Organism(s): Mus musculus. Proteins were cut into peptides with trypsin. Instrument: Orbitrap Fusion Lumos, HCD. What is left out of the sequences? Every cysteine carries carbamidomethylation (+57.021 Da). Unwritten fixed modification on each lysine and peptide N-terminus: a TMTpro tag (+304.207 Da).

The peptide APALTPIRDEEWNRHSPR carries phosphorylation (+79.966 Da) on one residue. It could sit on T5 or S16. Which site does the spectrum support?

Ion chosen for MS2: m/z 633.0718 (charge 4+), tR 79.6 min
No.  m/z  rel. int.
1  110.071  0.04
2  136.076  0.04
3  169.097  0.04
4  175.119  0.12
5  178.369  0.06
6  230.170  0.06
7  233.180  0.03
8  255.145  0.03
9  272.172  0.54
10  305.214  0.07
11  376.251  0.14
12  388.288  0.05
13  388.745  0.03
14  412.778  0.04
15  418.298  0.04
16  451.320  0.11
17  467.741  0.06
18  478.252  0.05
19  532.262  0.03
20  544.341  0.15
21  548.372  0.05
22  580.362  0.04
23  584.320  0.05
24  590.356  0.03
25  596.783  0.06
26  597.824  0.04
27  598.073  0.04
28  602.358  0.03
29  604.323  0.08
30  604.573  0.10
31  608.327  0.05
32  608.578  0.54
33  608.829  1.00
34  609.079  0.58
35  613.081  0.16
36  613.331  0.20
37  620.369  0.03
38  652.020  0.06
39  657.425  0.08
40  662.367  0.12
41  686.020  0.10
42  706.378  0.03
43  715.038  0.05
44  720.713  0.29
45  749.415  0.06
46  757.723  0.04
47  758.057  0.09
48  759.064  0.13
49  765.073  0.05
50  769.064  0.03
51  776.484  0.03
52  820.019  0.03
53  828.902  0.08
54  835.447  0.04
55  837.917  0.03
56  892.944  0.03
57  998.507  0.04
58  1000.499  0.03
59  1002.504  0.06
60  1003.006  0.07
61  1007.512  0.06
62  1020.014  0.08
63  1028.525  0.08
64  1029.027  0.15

The evidence from b9²⁺ at 620.369, b14³⁺ at 652.020 and b11²⁺ at 749.415 fits S16 and not T5. Assigned site S16: APALTPIRDEEWNRHS(ph)PR.

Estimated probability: 99%
Marked peaks:
175.119 y1
272.172 y2
376.251 b1
544.341 b3
657.425 b4
620.369 b9²⁺
749.415 b11²⁺
652.020 b14³⁺
255.145 y2-NH3
478.252 y4-H3PO4
467.741 y7-H3PO4²⁺
532.262 y8-H3PO4²⁺
596.783 y9-H3PO4²⁺
1028.525 y17-H3PO4²⁺
608.578 parent-H3PO4⁴⁺
110.071 imm H
305.214 tag ion
608.829 parent-H3PO4⁴⁺ 13C
609.079 parent-H3PO4⁴⁺ 13C2
1029.027 y17-H3PO4²⁺ 13C